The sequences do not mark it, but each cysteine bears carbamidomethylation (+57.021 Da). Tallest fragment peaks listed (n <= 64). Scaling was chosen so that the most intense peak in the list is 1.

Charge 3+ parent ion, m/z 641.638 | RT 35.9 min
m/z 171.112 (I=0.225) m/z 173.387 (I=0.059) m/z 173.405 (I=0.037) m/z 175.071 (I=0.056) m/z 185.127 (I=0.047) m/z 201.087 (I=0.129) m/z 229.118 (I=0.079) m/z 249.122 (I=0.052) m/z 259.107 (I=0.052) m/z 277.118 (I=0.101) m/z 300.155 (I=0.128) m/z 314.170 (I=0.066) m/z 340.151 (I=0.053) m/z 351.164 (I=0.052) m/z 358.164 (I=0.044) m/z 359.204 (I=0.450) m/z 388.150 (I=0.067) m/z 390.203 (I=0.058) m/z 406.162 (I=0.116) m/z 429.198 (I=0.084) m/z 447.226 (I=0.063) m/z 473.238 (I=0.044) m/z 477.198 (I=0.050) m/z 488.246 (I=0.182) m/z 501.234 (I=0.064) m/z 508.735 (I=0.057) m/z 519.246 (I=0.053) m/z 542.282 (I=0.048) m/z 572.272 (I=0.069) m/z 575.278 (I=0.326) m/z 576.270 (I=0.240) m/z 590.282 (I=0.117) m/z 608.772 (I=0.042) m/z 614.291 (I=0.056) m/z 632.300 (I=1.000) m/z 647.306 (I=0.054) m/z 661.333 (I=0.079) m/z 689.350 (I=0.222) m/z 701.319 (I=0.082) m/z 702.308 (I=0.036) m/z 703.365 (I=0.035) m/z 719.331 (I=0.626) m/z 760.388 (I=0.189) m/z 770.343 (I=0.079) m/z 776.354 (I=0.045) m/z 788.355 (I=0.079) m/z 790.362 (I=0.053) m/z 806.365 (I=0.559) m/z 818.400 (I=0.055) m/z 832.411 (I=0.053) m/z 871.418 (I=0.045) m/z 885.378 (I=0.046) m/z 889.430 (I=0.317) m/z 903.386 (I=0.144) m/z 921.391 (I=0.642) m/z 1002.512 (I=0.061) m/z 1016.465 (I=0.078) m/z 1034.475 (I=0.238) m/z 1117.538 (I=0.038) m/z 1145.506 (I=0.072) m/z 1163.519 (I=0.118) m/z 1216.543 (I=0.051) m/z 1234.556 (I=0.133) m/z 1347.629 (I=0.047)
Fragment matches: 632.300 [y6] | 921.391 [y9] | 719.331 [y7] | 806.365 [y8] | 359.204 [y3] | 575.278 [y5] | 889.430 [b8] | 576.270 [b5] | 1034.475 [y10] | 171.112 [b2] | 689.350 [b6] | 760.388 [b7] | 488.246 [y4] | 903.386 [y9-H2O] | 1234.556 [y12] | 201.087 [internal AE] | 300.155 [b3] | 1163.519 [y11] | 406.162 [internal EFE] | 277.118 [internal EF] | 429.198 [internal AELD] | 701.319 [y7-H2O] | 229.118 [internal VE] | 788.355 [y8-H2O] | 1016.465 [y10-H2O] | 1145.506 [y11-H2O] | 388.150 [internal EFE-H2O] | 314.170 [internal EIA] | 447.226 [b4] | 1002.512 [b9] | 390.203 [internal FEI] | 508.735 [y10-H2O++] | 175.071 [internal SS] | 614.291 [y6-H2O] | 340.151 [internal ELD-H2O] | 519.246 [internal EFEI] | 259.107 [internal EF-H2O] | 351.164 [y7-H2O++] | 249.122 [internal EF-CO] | 1216.543 [y12-H2O] | 1347.629 [y13] | 185.127 [internal IA] | 871.418 [b8-H2O] | 358.164 [internal ELD] | 608.772 [y12-H2O++] | 1117.538 [b10] | 702.308 [y7-NH3]
Leading candidate: AVEFEIAELDSSGSEPSR
ID confidence: 99%
Elemental formula: C81H127N21O33; Calculated monoisotopic mass: 1921.8905 Da; Matched intensity: 89%; Cleavages seen: 14 of 17; Protein: Uncharacterized protein (FEAC_21220, A0A0D8FS95); Residues: 67-84; Protein's organism: Ferrimicrobium acidiphilum; Measured neutral mass: 1921.892 Da; Order not fixed by the main ion series: A1-V2, P16-R18

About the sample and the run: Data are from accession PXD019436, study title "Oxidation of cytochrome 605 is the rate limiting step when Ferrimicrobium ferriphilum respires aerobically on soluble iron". The material is from Ferrimicrobium acidiphilum DSM 19497. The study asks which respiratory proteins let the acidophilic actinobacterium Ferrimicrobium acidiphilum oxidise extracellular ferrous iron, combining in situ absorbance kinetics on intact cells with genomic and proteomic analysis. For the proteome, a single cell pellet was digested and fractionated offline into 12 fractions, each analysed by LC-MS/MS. Experimental condition: run type: fraction series; strain: DSM 19497; material: cells; fraction: basic reverse phase fraction 05. Protease: trypsin. Note that the data were acquired on Orbitrap Fusion with HCD fragmentation.